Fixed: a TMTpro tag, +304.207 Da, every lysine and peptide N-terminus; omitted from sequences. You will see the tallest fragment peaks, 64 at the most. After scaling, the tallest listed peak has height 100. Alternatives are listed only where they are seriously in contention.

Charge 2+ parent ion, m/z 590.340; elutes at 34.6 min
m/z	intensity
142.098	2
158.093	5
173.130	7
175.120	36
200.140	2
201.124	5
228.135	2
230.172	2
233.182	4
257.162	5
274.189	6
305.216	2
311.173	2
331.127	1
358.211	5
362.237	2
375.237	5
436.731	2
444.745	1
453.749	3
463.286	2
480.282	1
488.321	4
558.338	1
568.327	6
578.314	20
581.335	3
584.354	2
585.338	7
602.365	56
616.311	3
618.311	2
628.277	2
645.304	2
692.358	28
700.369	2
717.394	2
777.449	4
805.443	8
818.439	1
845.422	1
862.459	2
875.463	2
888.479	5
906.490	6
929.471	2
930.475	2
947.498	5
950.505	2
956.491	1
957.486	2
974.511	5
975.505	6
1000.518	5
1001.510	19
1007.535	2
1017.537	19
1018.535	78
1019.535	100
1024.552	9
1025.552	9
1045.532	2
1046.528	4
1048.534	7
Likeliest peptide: GTDNITVR
Est. probability: 99%
Molecular formula: C43[13C]7H87N13[15N]2O17; Bond coverage: 7 of 7; Source protein: Limbic system-associated membrane protein (Lsamp, Q8BLK3); Species: Mus musculus; Residues whose order the peaks leave open: none
Peak annotations: 158.09 (y1-NH3+), 175.12 (y1+), 257.16 (y2-NH3+), 274.19 (y2+), 305.22 (tag ion), 331.13 (int TDN), 358.21 (y3-NH3+), 362.24 (b1+), 375.24 (y3+), 463.29 (b2+), 488.32 (y4+), 578.31 (b3+), 581.34 (parent-H2O++), 584.35 (y5-H2O+), 585.34 (y5-NH3+), 602.37 (y5+), 692.36 (b4+), 700.37 (y6-NH3+), 717.39 (y6+), 777.45 (a5+), 805.44 (b5+), 818.44 (y7+), 888.48 (b6-H2O+), 906.49 (b6+)

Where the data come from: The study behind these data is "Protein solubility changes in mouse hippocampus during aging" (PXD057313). Material from Mus musculus was analysed. Experimental condition: run type: fraction series; material: hippocampus; fraction: 27. For digestion, trypsin was used. Instrument used: Orbitrap Exploris 480. Fragmentation used: HCD.